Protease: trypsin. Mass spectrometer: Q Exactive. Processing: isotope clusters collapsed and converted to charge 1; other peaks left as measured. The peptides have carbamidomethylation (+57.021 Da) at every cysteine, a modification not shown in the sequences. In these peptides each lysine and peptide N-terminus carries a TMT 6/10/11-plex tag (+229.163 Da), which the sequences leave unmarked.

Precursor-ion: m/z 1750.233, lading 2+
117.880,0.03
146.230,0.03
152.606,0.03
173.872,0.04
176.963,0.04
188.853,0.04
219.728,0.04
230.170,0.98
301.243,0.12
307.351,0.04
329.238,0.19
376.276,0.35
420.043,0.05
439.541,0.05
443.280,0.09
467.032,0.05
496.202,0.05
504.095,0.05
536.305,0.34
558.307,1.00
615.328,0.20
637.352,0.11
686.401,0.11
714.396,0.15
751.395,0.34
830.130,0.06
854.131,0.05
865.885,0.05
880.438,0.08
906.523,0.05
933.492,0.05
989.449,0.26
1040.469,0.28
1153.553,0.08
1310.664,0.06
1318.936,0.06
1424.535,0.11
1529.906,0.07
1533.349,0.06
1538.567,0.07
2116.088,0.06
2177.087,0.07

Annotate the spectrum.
{"376.276": "y1 +K", "536.305": "y2 +C", "637.352": "y3 +T", "751.395": "y4 +N", "880.438": "y5 +E", "1040.469": "y6 +C", "1153.553": "y7 +I", "329.238": "b1 +V", "443.280": "b2 +N", "558.307": "b3 +D", "615.328": "b4 +G", "714.396": "b5 +V", "989.449": "b7 +CD", "1424.535": "b10 +CCD", "301.243": "a1", "686.401": "a5", "230.170": "whole tag"}

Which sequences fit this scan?
VNDGVCDCCDGTDEYNSGVICENTCK
Estimated confidence: high